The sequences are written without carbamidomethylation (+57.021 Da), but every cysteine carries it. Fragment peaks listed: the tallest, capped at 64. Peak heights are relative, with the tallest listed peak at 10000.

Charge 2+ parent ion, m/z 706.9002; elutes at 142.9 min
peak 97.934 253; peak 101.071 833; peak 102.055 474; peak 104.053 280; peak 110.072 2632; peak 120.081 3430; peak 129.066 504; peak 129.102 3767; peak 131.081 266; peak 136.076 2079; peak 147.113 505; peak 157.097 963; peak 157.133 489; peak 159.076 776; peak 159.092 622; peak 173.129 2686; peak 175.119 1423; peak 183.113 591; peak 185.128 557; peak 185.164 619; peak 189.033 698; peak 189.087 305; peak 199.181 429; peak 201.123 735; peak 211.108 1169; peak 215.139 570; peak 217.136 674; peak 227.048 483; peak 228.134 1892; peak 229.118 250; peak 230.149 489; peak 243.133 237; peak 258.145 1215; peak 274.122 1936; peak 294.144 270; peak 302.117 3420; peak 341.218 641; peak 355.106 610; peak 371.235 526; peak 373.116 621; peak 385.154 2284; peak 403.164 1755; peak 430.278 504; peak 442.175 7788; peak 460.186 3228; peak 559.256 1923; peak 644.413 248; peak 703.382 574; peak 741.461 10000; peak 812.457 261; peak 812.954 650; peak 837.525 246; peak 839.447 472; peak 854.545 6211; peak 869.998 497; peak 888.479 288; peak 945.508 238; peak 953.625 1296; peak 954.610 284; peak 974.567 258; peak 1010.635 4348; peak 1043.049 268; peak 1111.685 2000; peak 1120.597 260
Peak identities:
175.119 y1 +R
430.278 y4 +AAL
644.413 y6 +TL
741.461 y7 +P
371.235 y7²⁺
854.545 y8 +L
1010.635 y10 +GV
1111.685 y11 +T
189.033 b1 +[Formyl]-C
302.117 b2 +I
403.164 b3 +T
460.186 b4 +G
559.256 b5 +V
837.525 y8-NH3
385.154 b3-H2O
442.175 b4-H2O
274.122 a2
129.102 internal GV-CO
131.081 internal TG-CO
157.097 internal GV
157.133 internal LA-CO
159.076 internal TG
185.128 internal LA
215.139 internal IT
258.145 internal TGV
Top candidate: [Formyl]-CITGVLPTLAALR
Match confidence: 90%
Modifications: formylation on the N-terminus | Formula: C62H109N17O18S | Calculated monoisotopic mass: 1411.7857 Da | Precursor error: +0.1 ppm | Share of listed intensity explained: 66% | Bond coverage: 9 of 12 | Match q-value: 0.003 | From protein: Vitellogenin (NEMVEDRAFT_v1g205229, A7S177) | Order not fixed by the main ion series: T8-L9, A10-L12

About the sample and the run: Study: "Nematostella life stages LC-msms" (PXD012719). Biological source: Nematostella vectensis. The proteins underwent trypsin digestion. Instrument: Q Exactive (fragmentation by HCD).